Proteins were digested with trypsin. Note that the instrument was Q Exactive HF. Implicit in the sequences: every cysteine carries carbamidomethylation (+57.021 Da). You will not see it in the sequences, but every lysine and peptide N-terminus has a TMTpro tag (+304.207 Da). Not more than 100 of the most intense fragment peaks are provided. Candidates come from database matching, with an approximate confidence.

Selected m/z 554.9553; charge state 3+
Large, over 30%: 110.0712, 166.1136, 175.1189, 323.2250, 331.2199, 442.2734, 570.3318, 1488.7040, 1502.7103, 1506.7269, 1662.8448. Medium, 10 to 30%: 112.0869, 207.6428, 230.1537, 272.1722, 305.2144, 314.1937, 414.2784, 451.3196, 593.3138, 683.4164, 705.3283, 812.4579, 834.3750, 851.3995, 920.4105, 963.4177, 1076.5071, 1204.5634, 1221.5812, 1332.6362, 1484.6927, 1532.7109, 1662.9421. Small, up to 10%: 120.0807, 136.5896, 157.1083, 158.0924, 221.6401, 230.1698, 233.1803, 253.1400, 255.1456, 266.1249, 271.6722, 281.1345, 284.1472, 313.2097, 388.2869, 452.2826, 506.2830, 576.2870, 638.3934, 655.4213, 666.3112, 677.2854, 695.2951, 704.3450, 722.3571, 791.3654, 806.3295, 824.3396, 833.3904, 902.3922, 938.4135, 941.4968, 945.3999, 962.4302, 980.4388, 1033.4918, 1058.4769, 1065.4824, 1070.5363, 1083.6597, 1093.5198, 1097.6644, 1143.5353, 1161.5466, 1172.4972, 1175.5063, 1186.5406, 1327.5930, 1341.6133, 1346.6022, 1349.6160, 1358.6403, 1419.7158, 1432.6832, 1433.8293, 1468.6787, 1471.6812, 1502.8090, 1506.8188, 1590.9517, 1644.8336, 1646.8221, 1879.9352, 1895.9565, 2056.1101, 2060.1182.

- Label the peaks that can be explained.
  175.1189 = y(1) +R, 331.2199 = y(2) +R, 166.1136 = y(2)(2+), 593.3138 = y(4) +FD, 722.3571 = y(5) +E, 851.3995 = y(6) +E, 980.4388 = y(7) +E, 1093.5198 = y(8) +I, 1221.5812 = y(9) +Q, 442.2734 = b(1) +H, 221.6401 = b(1)(2+), 570.3318 = b(2) +Q, 683.4164 = b(3) +I, 812.4579 = b(4) +E, 941.4968 = b(5) +E, 1070.5363 = b(6) +E, 1332.6362 = b(8) +FD, 157.1083 = y(1)-18, 158.0924 = y(1)-17, 313.2097 = y(2)-18, 314.1937 = y(2)-17, 576.2870 = y(4)-17, 704.3450 = y(5)-18, 705.3283 = y(5)-17, 833.3904 = y(6)-18, 834.3750 = y(6)-17, 962.4302 = y(7)-18, 963.4177 = y(7)-17, 1076.5071 = y(8)-17, 1204.5634 = y(9)-17, 414.2784 = a(1), 655.4213 = a(3), 1662.8448 = p, 110.0712 = imm(H), 112.0869 = imm(R-17), 120.0807 = imm(F), 305.2144 = cleaved tag

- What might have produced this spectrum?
  HQIEEEFDRR
Match confidence: 99%

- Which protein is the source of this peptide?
  Huntingtin (Htt, P51111), residues 3069 to 3078.

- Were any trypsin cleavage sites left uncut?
  Total missed: 1 (after R9).

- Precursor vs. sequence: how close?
  Theory gives m/z 554.9555; the error is then -0.3 ppm.